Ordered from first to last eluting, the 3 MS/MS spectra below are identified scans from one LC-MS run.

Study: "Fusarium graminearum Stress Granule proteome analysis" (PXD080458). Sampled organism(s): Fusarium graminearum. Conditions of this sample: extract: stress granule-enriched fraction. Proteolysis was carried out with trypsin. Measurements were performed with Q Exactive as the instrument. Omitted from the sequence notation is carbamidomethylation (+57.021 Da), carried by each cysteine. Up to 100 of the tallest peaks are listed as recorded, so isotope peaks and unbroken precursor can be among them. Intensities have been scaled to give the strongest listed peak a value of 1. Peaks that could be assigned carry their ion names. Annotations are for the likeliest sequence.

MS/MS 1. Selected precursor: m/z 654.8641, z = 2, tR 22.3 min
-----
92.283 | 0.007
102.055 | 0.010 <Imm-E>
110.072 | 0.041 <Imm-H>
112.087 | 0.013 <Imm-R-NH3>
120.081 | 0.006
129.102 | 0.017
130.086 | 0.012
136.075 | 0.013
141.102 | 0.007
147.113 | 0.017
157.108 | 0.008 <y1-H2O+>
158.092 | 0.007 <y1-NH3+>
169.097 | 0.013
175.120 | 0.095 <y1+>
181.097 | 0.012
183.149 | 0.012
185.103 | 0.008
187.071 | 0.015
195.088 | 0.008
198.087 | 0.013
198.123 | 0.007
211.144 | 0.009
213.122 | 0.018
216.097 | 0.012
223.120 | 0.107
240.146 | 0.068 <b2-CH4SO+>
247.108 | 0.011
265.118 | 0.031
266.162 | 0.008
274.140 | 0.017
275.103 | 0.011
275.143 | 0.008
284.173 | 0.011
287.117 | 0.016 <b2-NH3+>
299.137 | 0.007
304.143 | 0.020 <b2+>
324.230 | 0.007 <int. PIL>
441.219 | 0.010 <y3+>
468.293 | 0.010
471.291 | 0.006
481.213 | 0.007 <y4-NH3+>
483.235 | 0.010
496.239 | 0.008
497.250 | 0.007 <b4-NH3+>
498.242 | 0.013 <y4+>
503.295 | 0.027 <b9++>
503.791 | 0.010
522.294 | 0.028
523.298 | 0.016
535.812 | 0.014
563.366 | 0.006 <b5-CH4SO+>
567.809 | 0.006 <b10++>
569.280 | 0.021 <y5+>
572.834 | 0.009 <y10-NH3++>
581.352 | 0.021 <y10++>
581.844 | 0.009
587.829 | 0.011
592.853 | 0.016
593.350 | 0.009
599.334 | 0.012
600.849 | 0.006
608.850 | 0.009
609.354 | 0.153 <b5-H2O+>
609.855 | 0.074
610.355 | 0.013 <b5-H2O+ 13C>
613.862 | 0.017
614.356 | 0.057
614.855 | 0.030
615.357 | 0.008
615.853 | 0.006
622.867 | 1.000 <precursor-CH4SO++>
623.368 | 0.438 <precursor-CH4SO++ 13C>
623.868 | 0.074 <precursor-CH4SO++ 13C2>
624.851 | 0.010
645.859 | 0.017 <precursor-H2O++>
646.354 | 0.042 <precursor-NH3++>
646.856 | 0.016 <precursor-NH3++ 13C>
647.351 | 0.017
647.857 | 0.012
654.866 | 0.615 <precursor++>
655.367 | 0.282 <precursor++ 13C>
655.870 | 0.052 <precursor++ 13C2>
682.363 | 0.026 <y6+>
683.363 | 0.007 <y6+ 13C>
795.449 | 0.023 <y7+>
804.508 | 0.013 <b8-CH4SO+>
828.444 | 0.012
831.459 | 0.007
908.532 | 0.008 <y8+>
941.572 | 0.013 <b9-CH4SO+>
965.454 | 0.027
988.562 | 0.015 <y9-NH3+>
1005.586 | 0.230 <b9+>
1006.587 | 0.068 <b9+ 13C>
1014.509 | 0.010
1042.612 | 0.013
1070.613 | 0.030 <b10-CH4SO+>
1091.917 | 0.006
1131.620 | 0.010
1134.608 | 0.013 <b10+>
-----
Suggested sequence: M(ox)RPILLAGHER (99%)
Neutral mass: 1307.714 Da

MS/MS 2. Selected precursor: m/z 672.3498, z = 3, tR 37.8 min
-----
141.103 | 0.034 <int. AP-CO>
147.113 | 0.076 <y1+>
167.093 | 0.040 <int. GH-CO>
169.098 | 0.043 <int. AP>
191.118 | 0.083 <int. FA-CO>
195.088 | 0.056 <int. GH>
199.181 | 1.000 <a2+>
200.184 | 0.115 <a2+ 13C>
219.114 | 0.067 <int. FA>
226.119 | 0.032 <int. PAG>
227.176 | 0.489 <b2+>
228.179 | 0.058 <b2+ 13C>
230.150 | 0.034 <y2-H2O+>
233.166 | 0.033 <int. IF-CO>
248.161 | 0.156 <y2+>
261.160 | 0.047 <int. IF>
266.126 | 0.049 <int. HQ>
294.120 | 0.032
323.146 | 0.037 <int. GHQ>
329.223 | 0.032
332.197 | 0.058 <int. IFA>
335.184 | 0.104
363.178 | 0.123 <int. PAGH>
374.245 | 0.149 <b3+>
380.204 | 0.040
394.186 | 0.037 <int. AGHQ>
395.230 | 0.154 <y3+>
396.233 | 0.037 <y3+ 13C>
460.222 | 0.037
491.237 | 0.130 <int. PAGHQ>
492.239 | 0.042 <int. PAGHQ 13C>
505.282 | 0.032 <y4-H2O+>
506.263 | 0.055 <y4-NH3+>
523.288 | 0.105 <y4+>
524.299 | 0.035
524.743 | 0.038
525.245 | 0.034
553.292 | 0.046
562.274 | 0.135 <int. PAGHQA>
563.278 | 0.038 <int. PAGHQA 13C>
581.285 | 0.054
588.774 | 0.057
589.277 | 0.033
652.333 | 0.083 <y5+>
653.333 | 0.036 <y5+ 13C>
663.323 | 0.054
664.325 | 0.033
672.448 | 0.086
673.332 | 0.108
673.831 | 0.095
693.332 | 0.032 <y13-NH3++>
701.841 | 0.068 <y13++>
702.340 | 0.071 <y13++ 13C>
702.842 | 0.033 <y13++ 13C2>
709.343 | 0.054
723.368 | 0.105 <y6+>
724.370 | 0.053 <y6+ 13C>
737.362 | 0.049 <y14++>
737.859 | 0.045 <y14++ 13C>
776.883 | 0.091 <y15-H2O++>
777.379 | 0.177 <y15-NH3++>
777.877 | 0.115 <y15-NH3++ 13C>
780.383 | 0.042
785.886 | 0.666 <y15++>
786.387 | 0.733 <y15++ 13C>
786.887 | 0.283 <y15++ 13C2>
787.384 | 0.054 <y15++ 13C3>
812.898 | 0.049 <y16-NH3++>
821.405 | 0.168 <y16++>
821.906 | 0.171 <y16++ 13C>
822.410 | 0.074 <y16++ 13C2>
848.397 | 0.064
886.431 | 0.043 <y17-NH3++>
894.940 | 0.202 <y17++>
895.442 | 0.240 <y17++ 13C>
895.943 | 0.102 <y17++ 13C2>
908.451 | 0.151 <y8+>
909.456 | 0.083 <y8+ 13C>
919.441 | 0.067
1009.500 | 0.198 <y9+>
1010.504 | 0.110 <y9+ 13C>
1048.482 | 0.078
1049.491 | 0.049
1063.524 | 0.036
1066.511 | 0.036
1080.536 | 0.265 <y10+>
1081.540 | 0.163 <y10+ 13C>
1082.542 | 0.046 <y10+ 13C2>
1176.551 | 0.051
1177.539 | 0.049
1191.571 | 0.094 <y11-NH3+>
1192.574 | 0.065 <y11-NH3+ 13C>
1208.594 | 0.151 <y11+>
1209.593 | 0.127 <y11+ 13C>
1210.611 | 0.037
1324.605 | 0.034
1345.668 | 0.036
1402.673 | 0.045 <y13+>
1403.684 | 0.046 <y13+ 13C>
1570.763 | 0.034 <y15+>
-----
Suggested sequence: LIFAPAGHQATGQAEQFTK (99%)
Neutral mass: 2014.028 Da

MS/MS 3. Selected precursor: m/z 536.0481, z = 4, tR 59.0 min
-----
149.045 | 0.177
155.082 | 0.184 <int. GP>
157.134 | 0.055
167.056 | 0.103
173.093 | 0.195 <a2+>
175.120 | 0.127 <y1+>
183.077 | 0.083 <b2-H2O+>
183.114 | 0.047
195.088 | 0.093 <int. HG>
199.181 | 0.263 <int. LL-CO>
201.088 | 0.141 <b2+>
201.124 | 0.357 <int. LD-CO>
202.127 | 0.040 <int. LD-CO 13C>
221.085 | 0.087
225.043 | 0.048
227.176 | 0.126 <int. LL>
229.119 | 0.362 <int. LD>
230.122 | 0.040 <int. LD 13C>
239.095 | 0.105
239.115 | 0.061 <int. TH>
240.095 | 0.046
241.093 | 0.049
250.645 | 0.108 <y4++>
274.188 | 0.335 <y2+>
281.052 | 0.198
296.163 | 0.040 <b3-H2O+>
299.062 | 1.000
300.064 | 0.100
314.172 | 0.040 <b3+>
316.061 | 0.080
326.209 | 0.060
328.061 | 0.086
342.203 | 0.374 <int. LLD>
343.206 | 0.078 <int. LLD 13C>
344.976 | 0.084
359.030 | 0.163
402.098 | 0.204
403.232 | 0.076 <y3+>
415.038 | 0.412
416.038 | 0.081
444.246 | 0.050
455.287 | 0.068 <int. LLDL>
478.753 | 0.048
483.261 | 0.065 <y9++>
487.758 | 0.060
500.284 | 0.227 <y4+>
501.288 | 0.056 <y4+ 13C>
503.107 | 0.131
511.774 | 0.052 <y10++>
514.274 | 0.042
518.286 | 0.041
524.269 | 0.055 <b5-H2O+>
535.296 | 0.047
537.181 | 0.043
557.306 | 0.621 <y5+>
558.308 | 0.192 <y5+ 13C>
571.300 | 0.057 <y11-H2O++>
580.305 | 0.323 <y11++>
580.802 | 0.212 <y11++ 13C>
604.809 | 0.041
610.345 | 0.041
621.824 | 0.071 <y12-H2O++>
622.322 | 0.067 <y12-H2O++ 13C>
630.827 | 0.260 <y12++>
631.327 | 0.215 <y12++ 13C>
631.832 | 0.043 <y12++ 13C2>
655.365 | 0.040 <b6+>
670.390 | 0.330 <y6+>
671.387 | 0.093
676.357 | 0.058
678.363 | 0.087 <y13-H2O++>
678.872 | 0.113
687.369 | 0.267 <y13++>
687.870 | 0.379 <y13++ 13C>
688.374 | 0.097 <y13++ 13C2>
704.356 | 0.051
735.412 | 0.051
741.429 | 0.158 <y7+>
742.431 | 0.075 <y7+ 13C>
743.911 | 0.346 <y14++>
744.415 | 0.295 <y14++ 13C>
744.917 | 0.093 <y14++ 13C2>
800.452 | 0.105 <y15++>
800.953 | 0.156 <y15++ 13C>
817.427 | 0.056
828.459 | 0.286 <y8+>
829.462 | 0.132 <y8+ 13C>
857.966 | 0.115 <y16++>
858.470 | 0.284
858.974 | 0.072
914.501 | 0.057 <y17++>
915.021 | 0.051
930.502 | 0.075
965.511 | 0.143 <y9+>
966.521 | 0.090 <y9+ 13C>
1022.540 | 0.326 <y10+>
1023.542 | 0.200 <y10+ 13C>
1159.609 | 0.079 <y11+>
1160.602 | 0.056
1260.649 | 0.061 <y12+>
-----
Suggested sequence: EALLDLLLTHGHSAIGPEVR (99%)
Neutral mass: 2140.163 Da